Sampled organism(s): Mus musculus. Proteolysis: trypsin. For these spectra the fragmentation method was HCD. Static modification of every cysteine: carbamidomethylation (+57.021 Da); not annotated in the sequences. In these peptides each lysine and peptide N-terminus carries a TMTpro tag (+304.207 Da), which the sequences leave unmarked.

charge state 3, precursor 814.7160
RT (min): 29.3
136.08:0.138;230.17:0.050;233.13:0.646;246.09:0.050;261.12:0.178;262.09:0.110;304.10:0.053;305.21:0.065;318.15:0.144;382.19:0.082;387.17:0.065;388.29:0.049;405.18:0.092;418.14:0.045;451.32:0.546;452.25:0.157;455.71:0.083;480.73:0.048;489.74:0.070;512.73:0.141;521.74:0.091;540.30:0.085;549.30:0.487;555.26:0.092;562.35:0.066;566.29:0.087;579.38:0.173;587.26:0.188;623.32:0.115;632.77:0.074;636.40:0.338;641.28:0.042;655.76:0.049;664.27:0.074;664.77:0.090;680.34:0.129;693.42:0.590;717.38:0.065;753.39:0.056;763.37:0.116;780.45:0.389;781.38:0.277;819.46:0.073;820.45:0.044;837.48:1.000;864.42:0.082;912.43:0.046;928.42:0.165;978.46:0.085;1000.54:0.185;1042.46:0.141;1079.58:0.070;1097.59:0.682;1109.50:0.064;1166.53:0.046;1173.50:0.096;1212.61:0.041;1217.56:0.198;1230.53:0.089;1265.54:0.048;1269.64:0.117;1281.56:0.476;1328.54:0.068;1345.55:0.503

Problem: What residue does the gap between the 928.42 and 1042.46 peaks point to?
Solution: Delta = 114.04; match: asparagine (N) (residue mass 114.04).

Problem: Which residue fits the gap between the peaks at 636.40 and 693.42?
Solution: The spacing of 57.02 matches glycine (G), whose residue mass is 57.02.

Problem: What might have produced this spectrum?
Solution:
1. M(+15.99)GGGGTM(+15.99)NMGDPYGSGGQK, 99%

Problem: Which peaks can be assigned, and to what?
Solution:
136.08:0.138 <Y immonium>;230.17:0.050 <unknown>;233.13:0.646 <int. PY-CO>;246.09:0.050 <int. NM>;261.12:0.178 <int. PY>;262.09:0.110 <int. M(+15.99)N>;304.10:0.053 <int. MGD>;305.21:0.065 <cleaved tag>;318.15:0.144 <int. PYG>;382.19:0.082 <unknown>;387.17:0.065 <unknown>;388.29:0.049 <unknown>;405.18:0.092 <int. PYGS>;418.14:0.045 <int. NMGD>;451.32:0.546 <y1>;452.25:0.157 <b1>;455.71:0.083 <unknown>;480.73:0.048 <unknown>;489.74:0.070 <unknown>;512.73:0.141 <unknown>;521.74:0.091 <unknown>;540.30:0.085 <y8-H2O 2+>;549.30:0.487 <y8 2+>;555.26:0.092 <unknown>;562.35:0.066 <y2-NH3>;566.29:0.087 <b3>;579.38:0.173 <y2>;587.26:0.188 <unknown>;623.32:0.115 <b4>;632.77:0.074 <unknown>;636.40:0.338 <y3>;641.28:0.042 <unknown>;655.76:0.049 <unknown>;664.27:0.074 <unknown>;664.77:0.090 <unknown>;680.34:0.129 <b5>;693.42:0.590 <y4>;717.38:0.065 <b6-CH4SO>;753.39:0.056 <a6>;763.37:0.116 <b6-H2O>;780.45:0.389 <y5>;781.38:0.277 <b6>;819.46:0.073 <y6-H2O>;820.45:0.044 <y6-NH3>;837.48:1.000 <y6>;864.42:0.082 <b7-CH4SO>;912.43:0.046 <unknown>;928.42:0.165 <b7>;978.46:0.085 <b8-CH4SO>;1000.54:0.185 <y7>;1042.46:0.141 <b8>;1079.58:0.070 <y8-H2O>;1097.59:0.682 <y8>;1109.50:0.064 <b9-CH4SO>;1166.53:0.046 <b10-CH4SO>;1173.50:0.096 <b9>;1212.61:0.041 <y9>;1217.56:0.198 <unknown>;1230.53:0.089 <b10>;1265.54:0.048 <unknown>;1269.64:0.117 <y10>;1281.56:0.476 <b11-CH4SO>;1328.54:0.068 <unknown>;1345.55:0.503 <b11>

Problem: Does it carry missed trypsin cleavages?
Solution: It has none.

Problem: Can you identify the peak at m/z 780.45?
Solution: The m/z 780.45 peak is y5, meaning the last 5 residues (SGGQK), charge 1+.

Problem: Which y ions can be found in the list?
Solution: y1, y2, y3, y4, y5, y6, y7, y8, y9 and y10.